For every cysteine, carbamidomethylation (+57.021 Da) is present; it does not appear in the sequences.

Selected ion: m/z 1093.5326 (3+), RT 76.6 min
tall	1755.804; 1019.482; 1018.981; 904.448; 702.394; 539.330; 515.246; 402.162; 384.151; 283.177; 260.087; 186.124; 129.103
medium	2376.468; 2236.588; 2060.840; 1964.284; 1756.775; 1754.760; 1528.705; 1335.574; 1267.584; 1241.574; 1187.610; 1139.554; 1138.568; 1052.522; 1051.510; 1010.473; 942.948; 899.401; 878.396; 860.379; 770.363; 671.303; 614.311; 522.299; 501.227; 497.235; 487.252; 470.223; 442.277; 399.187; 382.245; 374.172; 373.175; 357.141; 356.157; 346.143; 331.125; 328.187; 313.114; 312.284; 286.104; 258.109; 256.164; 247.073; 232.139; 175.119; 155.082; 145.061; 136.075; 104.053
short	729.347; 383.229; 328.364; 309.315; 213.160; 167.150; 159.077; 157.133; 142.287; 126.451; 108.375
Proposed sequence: [+42.0106]-LKSGDAAIVDMVPGKPMCVESFSDYPPLGR 85%
Elemental formula: C144H228N36O45S3
Theoretical neutral mass: 3277.5821 Da
Bonds covered: 12 of 29
Neutral mass: 3277.576 Da
Peak annotations: immonium M (104.053) | immonium Y (136.075) | y(1) (175.119) | y(2) (232.139) | internal AAI (256.164) | internal DAA (258.109) | internal SGD (260.087) | internal PGK (283.177) | internal IVD (328.187) | internal SGDA (331.125) | internal VDM (346.143) | internal VPGK (382.245) | y(4) (442.277) | y(5)-NH3 (522.299) | y(5) (539.330) | b(6) (614.311) | internal PGKPMC (671.303) | y(6) (702.394) | y(8) (904.448) | y(18)-NH3(2+) (1010.473) | y(18)(2+) (1018.981) | y(18)(2+) iso1 (1019.482) | y(9) (1051.510) | y(9) iso1 (1052.522) | y(10) (1138.568) | y(11) (1267.584) | y(15) (1754.760)

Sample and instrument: Sample origin: Homo sapiens. Conditions of this sample: strain: HCT116; material: cultured cells; extract: cytoplasmic fraction; treatment: untreated; method: shotgun LC-MS/MS, Q Exactive. Ion dissociation was performed by HCD.